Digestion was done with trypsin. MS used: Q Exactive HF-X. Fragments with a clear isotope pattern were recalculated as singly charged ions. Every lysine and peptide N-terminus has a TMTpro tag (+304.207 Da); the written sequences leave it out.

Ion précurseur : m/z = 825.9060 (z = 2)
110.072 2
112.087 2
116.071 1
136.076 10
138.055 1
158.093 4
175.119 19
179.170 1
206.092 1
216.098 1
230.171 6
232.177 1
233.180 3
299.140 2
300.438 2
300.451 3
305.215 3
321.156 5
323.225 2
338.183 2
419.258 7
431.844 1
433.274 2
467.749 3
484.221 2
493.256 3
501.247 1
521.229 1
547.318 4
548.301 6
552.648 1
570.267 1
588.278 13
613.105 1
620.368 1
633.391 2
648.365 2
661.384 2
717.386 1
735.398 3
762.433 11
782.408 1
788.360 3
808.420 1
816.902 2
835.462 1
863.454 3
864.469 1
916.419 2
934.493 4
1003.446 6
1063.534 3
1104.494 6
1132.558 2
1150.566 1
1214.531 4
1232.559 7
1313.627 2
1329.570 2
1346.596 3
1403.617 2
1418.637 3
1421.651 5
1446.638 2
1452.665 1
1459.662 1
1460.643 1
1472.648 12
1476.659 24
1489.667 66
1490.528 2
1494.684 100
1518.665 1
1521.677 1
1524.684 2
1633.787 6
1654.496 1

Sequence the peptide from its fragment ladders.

Precursor m/z 825.9060, charge 2+, neutral mass 1649.797 Da.

The y ladder begins at 19.018 (water plus a proton) and is read from the C-terminus:
y1 175.119: +156.101 = R
y2 338.183: +163.064 = Y
y3 501.247: +163.064 = Y
y4 588.278: +87.031 = S
y6 788.360: +200.082 = maybe A + E; order not shown
y7 916.419: +128.059 = Q
y8 1003.446: +87.027 = S
y9 1104.494: +101.048 = T
y10 1232.559: +128.065 = Q
How far from the last y ion to MH+? 418.25 = N with the terminal +304.21

b ions read from the N-terminal end; the starting point is a proton (1.007):
b1 419.258: +418.251 = N with the terminal +304.21
b2 547.318: +128.060 = Q
b3 648.365: +101.047 = T
b4 735.398: +87.033 = S
b5 863.454: +128.056 = Q
b6 934.493: +71.039 = A
b7 1063.534: +129.041 = E
b8 1150.566: +87.032 = S
b9 1313.627: +163.061 = Y
Spacing between the final b ion and MH+ minus water: 319.17 = maybe R + Y; order not shown

Spectrum assigned to NQTSQAESYYR (calc. 1649.797 Da).

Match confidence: 99%
Fragment annotation:
  112.087 imm R-NH3
  136.076 imm Y
  158.093 y1-NH3
  175.119 y1
  305.215 intact tag
  321.156 y2-NH3
  338.183 y2
  419.258 b1
  484.221 y3-NH3
  501.247 y3
  547.318 b2
  570.267 y4-H2O
  588.278 y4
  620.368 a3
  648.365 b3
  717.386 b4-H2O
  735.398 b4
  788.360 y6
  816.902 precursor-H2O 2+
  835.462 a5
  863.454 b5
  916.419 y7
  934.493 b6
  1003.446 y8
  1063.534 b7
  1104.494 y9
  1132.558 b8-H2O
  1150.566 b8
  1232.559 y10
  1313.627 b9
  1459.662 b10-NH3